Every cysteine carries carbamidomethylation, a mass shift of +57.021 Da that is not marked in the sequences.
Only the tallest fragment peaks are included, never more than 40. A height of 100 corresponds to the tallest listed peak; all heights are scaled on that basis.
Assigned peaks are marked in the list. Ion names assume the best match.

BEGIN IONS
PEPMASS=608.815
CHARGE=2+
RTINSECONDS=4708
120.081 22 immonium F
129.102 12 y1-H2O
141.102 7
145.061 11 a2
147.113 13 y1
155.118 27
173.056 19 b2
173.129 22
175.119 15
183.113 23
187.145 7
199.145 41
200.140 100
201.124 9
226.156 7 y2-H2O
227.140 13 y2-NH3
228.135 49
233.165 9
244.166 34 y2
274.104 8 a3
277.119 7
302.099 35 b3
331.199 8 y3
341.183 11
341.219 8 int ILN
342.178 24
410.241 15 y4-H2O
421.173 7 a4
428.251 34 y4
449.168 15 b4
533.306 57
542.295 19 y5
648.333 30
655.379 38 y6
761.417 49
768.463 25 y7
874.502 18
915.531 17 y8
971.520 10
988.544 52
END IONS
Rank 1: N[Deamidated]GEFILNPSPK
Conf.: 98%
Formula: C55H85N13O18; Calculated mass: 1215.6136 Da; Intensity explained: 39%; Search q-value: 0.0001; Protein: Polyribonucleotide nucleotidyltransferase (pnp, Q8RIA1); Taxon: Fusobacterium nucleatum; Measured neutral mass: 1215.615 Da

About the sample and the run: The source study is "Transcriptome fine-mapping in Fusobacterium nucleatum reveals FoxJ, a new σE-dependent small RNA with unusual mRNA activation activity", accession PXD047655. The origin of the sample is Fusobacterium nucleatum subsp. nucleatum ATCC 23726. Gel band excision with in-gel trypsin digestion, or reduction/alkylation, acetone precipitation, Lys-C/trypsin digestion of total protein; nanoLC-MS/MS on Orbitrap Fusion ETD with EASY-nLC 1000; MaxQuant label-free quantification. Sample conditions: strain: ATCC 23726; material: cells; genome: NZ_CP028109.1. Proteolytic enzyme: trypsin. The instrument was Orbitrap Fusion, and the fragmentation method was HCD.